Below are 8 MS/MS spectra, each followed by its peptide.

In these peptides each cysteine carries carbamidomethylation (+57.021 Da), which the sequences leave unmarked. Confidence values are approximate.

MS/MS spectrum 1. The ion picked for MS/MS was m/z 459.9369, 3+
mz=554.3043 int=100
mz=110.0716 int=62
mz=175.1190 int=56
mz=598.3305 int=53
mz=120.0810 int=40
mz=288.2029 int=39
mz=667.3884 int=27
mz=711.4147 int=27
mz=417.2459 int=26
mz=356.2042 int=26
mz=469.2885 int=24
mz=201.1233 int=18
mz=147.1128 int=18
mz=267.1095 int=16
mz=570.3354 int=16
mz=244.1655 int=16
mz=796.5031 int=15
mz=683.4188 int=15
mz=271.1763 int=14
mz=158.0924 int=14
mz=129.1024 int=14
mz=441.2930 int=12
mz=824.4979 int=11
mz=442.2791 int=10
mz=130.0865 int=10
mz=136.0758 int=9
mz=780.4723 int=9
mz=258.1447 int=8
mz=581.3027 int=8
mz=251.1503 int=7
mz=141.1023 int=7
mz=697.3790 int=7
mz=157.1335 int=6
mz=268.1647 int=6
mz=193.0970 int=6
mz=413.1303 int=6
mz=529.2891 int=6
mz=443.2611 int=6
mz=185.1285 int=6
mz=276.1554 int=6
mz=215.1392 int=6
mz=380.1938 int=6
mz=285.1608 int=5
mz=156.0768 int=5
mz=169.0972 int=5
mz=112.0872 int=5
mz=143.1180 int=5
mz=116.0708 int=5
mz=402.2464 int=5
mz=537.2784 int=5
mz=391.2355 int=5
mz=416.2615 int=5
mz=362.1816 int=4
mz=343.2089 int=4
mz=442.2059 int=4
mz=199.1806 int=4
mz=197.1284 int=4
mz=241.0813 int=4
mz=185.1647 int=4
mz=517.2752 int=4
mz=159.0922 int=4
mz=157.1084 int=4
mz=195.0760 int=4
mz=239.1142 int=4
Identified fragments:
554.30  y4
110.07  immonium H
175.12  y1
598.33  b5
288.20  y2
667.39  y5
711.41  b6
417.25  y3
356.20  b3
469.29  b4
267.11  internal-HE
570.34  a5
796.50  a7
683.42  a6
271.18  y2-NH3
158.09  y1-NH3
441.29  a4
824.50  b7
780.47  y6
581.30  b5-NH3
251.15  internal-LH
380.19  internal-LHE
112.09  immonium R-NH3
537.28  y4-NH3
362.18  internal-LHE-H2O
157.11  y1-H2O
239.11  internal-HE-CO
First choice: RAQLELLHELR
Conf.: 99%

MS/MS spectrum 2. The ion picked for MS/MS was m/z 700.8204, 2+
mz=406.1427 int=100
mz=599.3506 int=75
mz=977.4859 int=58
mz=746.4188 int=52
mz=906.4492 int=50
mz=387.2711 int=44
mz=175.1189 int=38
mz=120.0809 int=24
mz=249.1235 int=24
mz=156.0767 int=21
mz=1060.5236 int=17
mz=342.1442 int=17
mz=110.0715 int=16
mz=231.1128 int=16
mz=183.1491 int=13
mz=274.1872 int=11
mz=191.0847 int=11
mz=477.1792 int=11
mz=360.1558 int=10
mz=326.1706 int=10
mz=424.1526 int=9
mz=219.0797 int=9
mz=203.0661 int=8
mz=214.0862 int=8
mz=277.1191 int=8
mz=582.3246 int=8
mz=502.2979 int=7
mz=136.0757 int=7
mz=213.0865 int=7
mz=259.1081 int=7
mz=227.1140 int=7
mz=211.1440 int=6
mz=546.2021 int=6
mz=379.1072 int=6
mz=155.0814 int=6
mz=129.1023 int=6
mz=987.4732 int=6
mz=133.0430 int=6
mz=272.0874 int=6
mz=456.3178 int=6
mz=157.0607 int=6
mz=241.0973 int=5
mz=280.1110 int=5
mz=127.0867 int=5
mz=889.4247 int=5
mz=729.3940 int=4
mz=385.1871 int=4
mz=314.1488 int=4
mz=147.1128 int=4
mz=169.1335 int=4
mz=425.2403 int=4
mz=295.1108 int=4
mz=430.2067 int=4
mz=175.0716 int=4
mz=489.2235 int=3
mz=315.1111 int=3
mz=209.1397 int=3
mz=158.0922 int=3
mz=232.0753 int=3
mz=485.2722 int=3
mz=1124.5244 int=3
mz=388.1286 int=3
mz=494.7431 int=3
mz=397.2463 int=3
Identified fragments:
406.14  b3-H2O
599.35  y5
977.49  y8
746.42  y6
906.45  y7
387.27  y3
175.12  y1
120.08  immonium F
249.12  a2
1060.52  y9-CH4SO
274.19  y2
191.08  internal-M(ox)A-CO
477.18  b4-H2O
360.16  b3-CH4SO
326.17  internal-PDI
424.15  b3
219.08  internal-M(ox)A
277.12  b2
582.32  y5-NH3
502.30  y4
213.09  internal-PD
259.11  b2-H2O
379.11  internal-M(ox)AC
133.04  immonium C(cam)
889.42  y7-NH3
729.39  y6-NH3
425.24  internal-PDIV
295.11  internal-FM(ox)
158.09  y1-NH3
232.08  internal-AC
485.27  y4-NH3
1124.52  y9
First choice: EFM(ox)ACFPDIVR
Conf.: 99%

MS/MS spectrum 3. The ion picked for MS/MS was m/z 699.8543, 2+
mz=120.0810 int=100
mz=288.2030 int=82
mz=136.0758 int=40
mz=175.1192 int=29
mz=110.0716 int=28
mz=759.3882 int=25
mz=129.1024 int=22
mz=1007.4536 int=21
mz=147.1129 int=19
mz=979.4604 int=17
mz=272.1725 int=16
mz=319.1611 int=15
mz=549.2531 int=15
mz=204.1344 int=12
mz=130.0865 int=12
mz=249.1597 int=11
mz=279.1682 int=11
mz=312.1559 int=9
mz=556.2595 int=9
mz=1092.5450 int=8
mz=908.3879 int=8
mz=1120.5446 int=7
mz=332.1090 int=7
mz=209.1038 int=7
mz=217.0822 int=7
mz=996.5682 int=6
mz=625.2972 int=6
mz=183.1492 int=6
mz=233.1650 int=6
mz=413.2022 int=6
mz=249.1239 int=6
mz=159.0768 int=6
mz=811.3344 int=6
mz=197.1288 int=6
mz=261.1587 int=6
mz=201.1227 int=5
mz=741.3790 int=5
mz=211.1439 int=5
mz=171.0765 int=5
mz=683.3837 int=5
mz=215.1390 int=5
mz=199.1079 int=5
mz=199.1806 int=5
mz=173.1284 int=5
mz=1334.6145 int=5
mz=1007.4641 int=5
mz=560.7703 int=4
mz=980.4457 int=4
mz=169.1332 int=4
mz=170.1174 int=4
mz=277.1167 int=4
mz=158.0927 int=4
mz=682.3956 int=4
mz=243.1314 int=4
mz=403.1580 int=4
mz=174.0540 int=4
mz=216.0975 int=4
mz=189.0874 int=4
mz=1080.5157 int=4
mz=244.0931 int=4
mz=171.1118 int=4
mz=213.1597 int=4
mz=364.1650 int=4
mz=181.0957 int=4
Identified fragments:
120.08  immonium F
110.07  immonium H
1007.45  b9
979.46  a9
279.17  y2
1092.55  a10
908.39  b8
1120.54  b10
332.11  b3
217.08  b2
996.57  y8
625.30  b11-H2O^2
811.33  b7
261.16  y2-H2O
560.77  b10^2
189.09  a2
First choice: TDDAHDRPVLFL
Conf.: 99%
Protein: Segment polarity protein dishevelled homolog DVL-3 isoform X1 (LOC118278600, A0A9R0E586)

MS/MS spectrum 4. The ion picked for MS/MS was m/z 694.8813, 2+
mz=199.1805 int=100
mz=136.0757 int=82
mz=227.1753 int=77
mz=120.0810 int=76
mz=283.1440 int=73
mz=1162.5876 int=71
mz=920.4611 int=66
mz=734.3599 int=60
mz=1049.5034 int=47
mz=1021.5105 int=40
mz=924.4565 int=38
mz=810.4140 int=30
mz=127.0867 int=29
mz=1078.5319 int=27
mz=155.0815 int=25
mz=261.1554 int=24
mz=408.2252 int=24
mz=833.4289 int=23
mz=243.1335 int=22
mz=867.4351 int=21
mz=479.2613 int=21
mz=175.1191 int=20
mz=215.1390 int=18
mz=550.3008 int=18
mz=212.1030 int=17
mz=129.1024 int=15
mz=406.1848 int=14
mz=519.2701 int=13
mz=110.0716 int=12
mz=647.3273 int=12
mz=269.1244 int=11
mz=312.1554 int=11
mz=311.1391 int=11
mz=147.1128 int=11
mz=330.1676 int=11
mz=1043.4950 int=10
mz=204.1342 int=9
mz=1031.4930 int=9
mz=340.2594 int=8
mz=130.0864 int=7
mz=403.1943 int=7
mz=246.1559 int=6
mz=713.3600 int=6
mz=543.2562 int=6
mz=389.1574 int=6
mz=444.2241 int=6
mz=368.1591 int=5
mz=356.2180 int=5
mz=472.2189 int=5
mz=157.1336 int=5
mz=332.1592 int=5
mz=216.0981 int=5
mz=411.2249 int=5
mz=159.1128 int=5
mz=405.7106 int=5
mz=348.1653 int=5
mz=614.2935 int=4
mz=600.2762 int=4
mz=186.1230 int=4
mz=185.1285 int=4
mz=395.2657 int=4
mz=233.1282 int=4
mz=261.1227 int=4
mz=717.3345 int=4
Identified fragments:
199.18  a2
227.18  b2
1162.59  y10
920.46  y8
734.36  y6
1049.50  y9
833.43  y7
243.13  internal-LE
175.12  y1
215.14  internal-LE-CO
406.18  y3
519.27  y4
647.33  y5
312.16  internal-LES-H2O
330.17  internal-LES
1031.49  y9-H2O
340.26  b3
246.16  y2
389.16  y3-NH3
356.22  internal-ILE
216.10  internal-SQ
717.33  y6-NH3
First choice: IILESVSQICAR
Conf.: 99%

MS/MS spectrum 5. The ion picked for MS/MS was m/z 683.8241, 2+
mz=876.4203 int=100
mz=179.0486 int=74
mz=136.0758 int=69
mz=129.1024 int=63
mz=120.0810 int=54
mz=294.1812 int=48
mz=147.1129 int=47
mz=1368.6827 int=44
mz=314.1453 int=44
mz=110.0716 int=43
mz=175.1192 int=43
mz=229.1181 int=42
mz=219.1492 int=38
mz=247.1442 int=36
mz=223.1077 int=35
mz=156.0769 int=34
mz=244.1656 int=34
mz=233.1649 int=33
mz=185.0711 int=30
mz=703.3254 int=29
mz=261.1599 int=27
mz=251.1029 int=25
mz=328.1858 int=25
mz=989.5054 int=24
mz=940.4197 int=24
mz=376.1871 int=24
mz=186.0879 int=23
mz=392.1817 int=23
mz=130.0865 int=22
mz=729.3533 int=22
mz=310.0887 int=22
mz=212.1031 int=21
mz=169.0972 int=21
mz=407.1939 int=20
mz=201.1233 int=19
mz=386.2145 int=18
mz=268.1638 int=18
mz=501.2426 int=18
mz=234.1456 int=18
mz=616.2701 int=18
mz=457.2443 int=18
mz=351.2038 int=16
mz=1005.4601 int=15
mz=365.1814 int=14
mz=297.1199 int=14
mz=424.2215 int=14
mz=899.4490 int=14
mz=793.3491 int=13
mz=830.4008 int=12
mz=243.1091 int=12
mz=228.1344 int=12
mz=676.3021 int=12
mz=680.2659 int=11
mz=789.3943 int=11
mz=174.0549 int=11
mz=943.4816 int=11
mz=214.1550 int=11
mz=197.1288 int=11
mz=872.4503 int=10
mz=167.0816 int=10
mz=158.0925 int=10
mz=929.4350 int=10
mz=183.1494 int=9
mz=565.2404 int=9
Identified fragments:
876.42  y7-CH4SO
120.08  immonium F
314.15  b3
175.12  y1
989.51  y8-CH4SO
940.42  y7
186.09  b2
729.35  y6-CH4SO
386.21  y3-CH4SO
501.24  y4-CH4SO
616.27  y5-CH4SO
297.12  b3-NH3
793.35  y6
680.27  y5
158.09  a2
565.24  y4
First choice: ANQIFLDDQM(ox)R
Conf.: 90%
Protein: Phosphorylase b kinase regulatory subunit (LOC118263639, A0A9R0E977)

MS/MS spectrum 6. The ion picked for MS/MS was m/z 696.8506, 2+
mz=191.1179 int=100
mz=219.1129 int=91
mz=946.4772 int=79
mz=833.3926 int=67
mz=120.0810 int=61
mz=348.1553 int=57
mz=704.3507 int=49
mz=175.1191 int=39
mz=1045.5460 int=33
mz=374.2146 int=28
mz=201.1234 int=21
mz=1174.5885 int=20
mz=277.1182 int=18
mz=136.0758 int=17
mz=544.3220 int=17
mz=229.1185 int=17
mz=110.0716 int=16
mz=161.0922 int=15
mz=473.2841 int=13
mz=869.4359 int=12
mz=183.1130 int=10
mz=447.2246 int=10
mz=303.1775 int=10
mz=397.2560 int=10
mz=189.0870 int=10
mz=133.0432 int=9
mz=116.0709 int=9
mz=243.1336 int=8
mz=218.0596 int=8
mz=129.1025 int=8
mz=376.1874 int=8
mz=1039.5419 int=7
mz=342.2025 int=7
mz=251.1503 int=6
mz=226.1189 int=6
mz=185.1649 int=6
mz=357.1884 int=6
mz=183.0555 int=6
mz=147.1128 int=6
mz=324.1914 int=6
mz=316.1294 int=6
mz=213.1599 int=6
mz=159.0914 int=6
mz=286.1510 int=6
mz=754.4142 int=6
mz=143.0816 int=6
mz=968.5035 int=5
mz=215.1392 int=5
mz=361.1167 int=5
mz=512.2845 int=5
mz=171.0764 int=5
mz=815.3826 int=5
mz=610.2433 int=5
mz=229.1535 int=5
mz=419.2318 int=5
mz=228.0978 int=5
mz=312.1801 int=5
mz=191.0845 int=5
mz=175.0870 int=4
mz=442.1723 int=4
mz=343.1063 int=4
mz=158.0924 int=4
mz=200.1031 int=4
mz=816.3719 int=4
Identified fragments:
191.12  a2
219.11  b2
946.48  y8
833.39  y7
120.08  immonium F
348.16  b3
704.35  y6
175.12  y1
1045.55  y9
374.21  y3
201.12  internal-EV-CO
1174.59  y10
277.12  internal-FE
544.32  y5
229.12  internal-EV
473.28  y4
447.22  b4
303.18  y2
133.04  immonium C(cam)
243.13  internal-LE
376.19  internal-FEV
342.20  internal-EVL
185.16  internal-VL-CO
357.19  y3-NH3
324.19  internal-EVL-H2O
213.16  internal-VL
286.15  y2-NH3
215.14  internal-LE-CO
361.12  internal-ECA
815.38  y7-H2O
419.23  a4
343.11  internal-ECA-H2O
158.09  y1-NH3
200.10  internal-AQ
816.37  y7-NH3
First choice: AFEVLECAVAQR
Conf.: 99%

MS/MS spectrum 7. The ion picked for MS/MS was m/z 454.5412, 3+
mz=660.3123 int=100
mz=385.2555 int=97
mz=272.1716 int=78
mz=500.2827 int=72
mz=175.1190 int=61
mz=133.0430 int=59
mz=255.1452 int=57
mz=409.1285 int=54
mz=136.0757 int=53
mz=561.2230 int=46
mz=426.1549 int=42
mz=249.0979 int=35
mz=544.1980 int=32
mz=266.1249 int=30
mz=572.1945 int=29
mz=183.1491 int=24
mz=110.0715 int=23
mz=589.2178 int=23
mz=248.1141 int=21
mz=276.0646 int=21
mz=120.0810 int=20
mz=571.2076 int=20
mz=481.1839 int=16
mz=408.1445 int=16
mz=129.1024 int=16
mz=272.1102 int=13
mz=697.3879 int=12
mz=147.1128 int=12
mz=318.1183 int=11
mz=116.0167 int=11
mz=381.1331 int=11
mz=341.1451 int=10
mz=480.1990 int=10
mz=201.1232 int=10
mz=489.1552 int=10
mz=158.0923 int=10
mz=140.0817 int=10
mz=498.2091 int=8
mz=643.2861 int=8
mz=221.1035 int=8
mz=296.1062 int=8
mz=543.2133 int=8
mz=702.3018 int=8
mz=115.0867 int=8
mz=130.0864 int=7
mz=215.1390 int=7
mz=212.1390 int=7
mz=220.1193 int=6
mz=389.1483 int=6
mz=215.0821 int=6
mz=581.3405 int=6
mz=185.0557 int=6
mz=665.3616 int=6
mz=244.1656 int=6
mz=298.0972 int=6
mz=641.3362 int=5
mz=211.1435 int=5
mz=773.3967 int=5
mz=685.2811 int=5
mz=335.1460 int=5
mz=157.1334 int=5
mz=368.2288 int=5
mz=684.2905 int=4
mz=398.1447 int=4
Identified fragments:
660.31  y5
385.26  y3
272.17  y2
500.28  y4
175.12  y1
133.04  immonium C(cam)
255.15  y2-NH3
409.13  b3-NH3
136.08  immonium Y
561.22  a4
426.15  b3
249.10  b2-NH3
266.12  b2
572.19  b4-NH3
183.15  internal-LP-CO
110.07  immonium H
589.22  b4
248.11  b2-H2O
276.06  internal-CD
571.21  b4-H2O
408.14  b3-H2O
158.09  y1-NH3
643.29  y5-NH3
702.30  b5
389.15  internal-LCD
298.10  internal-HC
211.14  internal-LP
773.40  y6
685.28  b5-NH3
368.23  y3-NH3
684.29  b5-H2O
First choice: QHCYLCDLPR
Conf.: 99%

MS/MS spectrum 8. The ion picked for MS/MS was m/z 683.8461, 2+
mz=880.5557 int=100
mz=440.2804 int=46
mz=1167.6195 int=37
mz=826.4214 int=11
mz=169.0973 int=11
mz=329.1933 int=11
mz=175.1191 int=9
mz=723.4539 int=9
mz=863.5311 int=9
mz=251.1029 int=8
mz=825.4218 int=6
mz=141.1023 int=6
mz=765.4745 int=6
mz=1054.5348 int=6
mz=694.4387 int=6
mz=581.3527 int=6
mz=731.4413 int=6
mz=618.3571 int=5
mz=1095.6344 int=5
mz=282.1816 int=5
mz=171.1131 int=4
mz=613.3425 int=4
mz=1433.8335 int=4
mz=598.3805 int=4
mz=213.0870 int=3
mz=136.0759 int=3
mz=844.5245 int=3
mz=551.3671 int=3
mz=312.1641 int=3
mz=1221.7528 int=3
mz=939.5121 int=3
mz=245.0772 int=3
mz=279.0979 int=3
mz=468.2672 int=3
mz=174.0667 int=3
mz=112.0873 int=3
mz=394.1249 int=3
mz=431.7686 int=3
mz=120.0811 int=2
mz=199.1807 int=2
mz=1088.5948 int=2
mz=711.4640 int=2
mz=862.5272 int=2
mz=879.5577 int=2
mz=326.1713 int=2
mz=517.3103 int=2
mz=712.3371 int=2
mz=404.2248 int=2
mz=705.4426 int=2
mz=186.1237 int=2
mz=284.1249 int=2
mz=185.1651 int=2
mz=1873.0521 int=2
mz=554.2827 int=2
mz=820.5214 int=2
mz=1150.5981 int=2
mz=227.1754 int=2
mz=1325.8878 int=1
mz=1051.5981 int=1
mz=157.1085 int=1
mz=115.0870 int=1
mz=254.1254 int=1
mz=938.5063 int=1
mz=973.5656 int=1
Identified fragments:
175.12  y1
251.10  a2
731.44  y7
618.36  y6
136.08  immonium Y
844.52  y8
279.10  b2
112.09  immonium R-NH3
394.12  b3
1088.59  y10
517.31  y5
404.22  y4
157.11  y1-H2O
973.57  y9
First choice: DYDELLTLSAAR
Conf.: 90%
Protein: Spectrin beta chain, non-erythrocytic 1 (LOC118278469, A0A9R0E5Y1)

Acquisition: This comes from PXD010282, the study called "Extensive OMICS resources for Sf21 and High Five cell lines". Species in the dataset: Spodoptera frugiperda and Trichoplusia ni. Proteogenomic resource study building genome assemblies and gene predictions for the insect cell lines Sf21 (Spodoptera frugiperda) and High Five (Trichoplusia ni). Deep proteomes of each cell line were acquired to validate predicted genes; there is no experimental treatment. For digestion, trypsin was used. Fragment m/z values are singly charged equivalents where a charge could be assigned, and as recorded otherwise.